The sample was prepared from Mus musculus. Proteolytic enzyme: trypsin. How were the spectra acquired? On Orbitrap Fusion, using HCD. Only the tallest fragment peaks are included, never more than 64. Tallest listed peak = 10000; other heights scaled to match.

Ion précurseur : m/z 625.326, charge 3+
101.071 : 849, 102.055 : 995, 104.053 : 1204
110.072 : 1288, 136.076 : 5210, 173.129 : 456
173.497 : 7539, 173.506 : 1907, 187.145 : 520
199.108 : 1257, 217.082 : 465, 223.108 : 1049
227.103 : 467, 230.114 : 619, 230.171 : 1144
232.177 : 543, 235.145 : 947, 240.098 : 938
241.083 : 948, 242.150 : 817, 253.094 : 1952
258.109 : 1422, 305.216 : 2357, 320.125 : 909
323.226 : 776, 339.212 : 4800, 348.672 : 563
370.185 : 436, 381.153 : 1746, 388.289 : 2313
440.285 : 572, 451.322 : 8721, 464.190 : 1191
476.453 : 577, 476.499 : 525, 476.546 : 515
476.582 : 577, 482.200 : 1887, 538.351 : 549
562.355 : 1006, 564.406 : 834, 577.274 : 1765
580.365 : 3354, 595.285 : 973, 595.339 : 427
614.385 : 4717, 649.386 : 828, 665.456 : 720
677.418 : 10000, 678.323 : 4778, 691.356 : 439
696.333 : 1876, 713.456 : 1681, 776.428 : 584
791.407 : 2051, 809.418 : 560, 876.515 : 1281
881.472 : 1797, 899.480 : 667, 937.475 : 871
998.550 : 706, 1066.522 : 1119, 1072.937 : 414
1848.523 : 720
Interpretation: DHQTITIQEMPEK[TMTpro]
ID confidence: very high, 99%
Modifications: a TMTpro tag on K13
Elemental formula: C74[13C]7H133N19[15N]2O27S
Calculated monoisotopic mass: 1872.9576 Da
Cleavages seen: 11 of 12
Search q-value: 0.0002
Protein match: DNA replication licensing factor MCM3 (Mcm3, P25206)
Position in protein: 195-207
Protein's organism: Mus musculus
Precursor neutral mass: 1872.956 Da
Labelled peaks: y1 = 451.32, y2 = 580.37, y3 = 677.42, y3++ = 339.21, b2 = 253.09, b3 = 381.15, b4 = 482.20, b5 = 595.29, b6 = 696.33, b6++ = 348.67, b7 = 809.42, b8 = 937.48, b9 = 1066.52, y2-H2O = 562.36, b4-H2O = 464.19, b5-H2O = 577.27, b6-H2O = 678.32, b7-H2O = 791.41, int. PE-CO = 199.11, int. PE = 227.10, int. QT = 230.11, int. QE-H2O = 240.10, int. IQ = 242.15, int. QE = 258.11, imm Q = 101.07, imm E = 102.06, imm M = 104.05, imm H = 110.07, cleaved tag = 305.22